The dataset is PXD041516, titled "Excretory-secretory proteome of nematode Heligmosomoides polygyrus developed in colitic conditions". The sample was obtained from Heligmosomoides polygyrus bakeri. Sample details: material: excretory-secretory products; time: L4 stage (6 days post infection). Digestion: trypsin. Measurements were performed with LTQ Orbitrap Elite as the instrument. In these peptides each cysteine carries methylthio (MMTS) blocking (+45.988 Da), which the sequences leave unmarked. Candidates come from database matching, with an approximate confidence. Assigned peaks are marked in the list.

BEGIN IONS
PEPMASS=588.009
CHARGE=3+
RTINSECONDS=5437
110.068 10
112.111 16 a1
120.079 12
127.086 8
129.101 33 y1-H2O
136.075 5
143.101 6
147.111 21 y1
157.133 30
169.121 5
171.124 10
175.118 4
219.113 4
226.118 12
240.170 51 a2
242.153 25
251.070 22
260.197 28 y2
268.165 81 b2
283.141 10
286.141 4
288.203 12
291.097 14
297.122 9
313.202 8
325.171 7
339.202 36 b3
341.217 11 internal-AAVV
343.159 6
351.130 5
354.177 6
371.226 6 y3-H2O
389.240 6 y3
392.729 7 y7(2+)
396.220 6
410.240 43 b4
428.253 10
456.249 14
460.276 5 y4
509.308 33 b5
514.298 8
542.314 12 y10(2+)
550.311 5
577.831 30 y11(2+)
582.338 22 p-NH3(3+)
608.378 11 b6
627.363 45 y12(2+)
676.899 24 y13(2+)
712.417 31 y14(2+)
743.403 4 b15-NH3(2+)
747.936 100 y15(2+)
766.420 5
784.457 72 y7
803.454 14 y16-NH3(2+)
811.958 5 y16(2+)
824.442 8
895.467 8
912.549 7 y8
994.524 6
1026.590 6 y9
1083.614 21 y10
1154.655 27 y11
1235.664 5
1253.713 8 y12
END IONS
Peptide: [+26.0157]-IQAAVVAGNKPNLAELK, probable
Bonds covered: 14 of 16; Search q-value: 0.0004; Protein match: Fatty-acid and retinol-binding protein 1 (HPBE_LOCUS23575, A0A183GLK6); Order not shown by the fragments: P11-L13